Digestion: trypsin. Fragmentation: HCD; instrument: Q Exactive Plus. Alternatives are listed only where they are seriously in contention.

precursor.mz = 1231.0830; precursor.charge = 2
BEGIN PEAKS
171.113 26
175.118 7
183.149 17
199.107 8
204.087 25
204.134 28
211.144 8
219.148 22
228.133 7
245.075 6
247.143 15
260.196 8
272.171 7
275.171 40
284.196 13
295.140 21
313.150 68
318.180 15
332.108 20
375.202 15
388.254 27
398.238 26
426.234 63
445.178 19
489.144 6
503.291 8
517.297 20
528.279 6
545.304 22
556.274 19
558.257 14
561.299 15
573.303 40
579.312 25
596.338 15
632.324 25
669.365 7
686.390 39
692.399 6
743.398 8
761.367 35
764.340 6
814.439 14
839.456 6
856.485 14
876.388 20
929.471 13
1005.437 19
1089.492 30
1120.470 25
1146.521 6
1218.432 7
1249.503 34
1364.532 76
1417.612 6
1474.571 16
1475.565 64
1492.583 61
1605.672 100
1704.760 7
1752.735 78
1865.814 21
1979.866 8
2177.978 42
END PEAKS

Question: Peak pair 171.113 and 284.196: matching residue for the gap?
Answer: The observed gap, 113.083, agrees with the residue mass of leucine or isoleucine (L/I), 113.084.

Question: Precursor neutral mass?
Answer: First m/z − 1.00728, then × 2: 2460.151 Da.

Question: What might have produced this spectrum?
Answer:
- GIIPTNLFLQDEDEDEDELAGK (prob. 99%)

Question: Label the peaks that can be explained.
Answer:
171.113	b2
183.149	int(IP-CO)
199.107	int(PT)
204.134	y2
211.144	int(IP)
228.133	int(NL)
245.075	int(DE)
275.171	y3
284.196	b3
295.140	int(PTN-H2O)
313.150	int(PTN)
375.202	int(NLF)
388.254	y4
426.234	int(IPTN)
489.144	int(DEDE)
517.297	y5
573.303	int(PTNLF)
579.312	b6-NH3
596.338	b6
632.324	y6
686.390	int(PTNLFL)
692.399	b7-NH3
761.367	y7
839.456	b8-NH3
856.485	b8
876.388	y8
1005.437	y9
1089.492	y19(2+)
1120.470	y10
1249.503	y11
1364.532	y12
1474.571	y13-H2O
1475.565	y13-NH3
1492.583	y13
1605.672	y14
1752.735	y15
1865.814	y16
1979.866	y17
2177.978	y19

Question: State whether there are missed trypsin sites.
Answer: It has none.